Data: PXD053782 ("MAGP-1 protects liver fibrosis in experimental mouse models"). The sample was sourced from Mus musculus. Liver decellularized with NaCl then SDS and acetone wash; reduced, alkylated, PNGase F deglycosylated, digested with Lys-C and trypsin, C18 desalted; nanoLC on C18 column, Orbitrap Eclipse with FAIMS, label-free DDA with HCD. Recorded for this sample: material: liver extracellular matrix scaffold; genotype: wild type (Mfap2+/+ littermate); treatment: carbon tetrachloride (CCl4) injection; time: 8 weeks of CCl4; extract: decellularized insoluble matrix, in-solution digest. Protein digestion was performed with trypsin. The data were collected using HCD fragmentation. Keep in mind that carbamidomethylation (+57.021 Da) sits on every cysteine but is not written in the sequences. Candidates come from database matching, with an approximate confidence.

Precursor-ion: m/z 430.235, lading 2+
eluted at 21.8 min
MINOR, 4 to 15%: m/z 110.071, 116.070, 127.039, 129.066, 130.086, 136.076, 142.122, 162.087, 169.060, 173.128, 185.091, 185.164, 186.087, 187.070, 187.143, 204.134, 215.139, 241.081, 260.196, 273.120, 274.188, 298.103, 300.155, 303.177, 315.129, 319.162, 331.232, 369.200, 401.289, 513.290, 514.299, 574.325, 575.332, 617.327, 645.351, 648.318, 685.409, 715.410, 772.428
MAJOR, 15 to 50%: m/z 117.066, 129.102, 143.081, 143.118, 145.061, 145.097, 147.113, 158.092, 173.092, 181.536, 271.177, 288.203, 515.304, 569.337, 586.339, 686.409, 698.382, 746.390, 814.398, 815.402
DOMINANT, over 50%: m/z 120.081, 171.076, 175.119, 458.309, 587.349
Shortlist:
#1 SGQEGILR (confidence 99%)
Modifications: none | Formula: C35H62N12O13 | Cleavages seen: 7 of 7 | From protein: 2-oxo-4-hydroxy-4-carboxy-5-ureidoimidazoline decarboxylase (Urad, Q283N4) | Taxon: Mus musculus | Neutral mass: 858.455 Da
Peak identities:
* 117.066 = a2
* 145.061 = b2
* 158.092 = y1-NH3
* 175.119 = y1
* 271.177 = y2-NH3
* 273.120 = b3
* 288.203 = y2
* 300.155 = int EGI
* 315.129 = int GQE
* 401.289 = y3
* 458.309 = y4
* 569.337 = y5-H2O
* 587.349 = y5
* 698.382 = y6-NH3
* 715.410 = y6
* 772.428 = y7